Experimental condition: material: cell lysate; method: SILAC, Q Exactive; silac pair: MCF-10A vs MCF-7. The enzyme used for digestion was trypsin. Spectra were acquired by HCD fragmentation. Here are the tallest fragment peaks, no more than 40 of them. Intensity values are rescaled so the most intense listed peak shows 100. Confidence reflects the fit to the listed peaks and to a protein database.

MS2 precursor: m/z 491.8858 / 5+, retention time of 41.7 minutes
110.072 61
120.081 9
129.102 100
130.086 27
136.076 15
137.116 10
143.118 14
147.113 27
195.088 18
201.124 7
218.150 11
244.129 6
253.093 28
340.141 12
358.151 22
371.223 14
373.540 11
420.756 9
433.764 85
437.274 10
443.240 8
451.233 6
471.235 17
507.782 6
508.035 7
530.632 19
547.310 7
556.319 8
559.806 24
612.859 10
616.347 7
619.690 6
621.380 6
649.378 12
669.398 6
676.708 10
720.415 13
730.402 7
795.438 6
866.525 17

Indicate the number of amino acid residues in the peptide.
23 residues.

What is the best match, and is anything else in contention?
1) HGYIKGIVKDIIHDPGRGAPLAK [confident]

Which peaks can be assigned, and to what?
  110.07 imm(H)
  129.10 y1-H2O
  130.09 y1-NH3
  136.08 imm(Y)
  147.11 y1
  195.09 b2
  201.12 y2-NH3
  218.15 y2
  244.13 int(KD)
  253.09 int(HD)
  340.14 b3-H2O
  358.15 b3
  373.54 y11^3
  433.76 y9^2
  443.24 a4
  471.24 b4
  530.63 b14^3
  547.31 b10-H2O^2
  556.32 b10^2
  559.81 y11^2
  612.86 b11^2
  616.35 y12^2
  619.69 y18^3
  669.40 b12^2
  676.71 b19^3
  730.40 y14^2
  795.44 b14^2
  866.53 y9

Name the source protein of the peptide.
Large ribosomal subunit protein uL2 (RPL8, P62917), residues 38 to 60.

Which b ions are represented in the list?
b2, b3, b4, b10, b11, b12, b14 and b19.

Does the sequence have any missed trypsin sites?
3 found, after K5, K9 and R17.

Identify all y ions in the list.
y1, y2, y9, y11, y12, y14 and y18.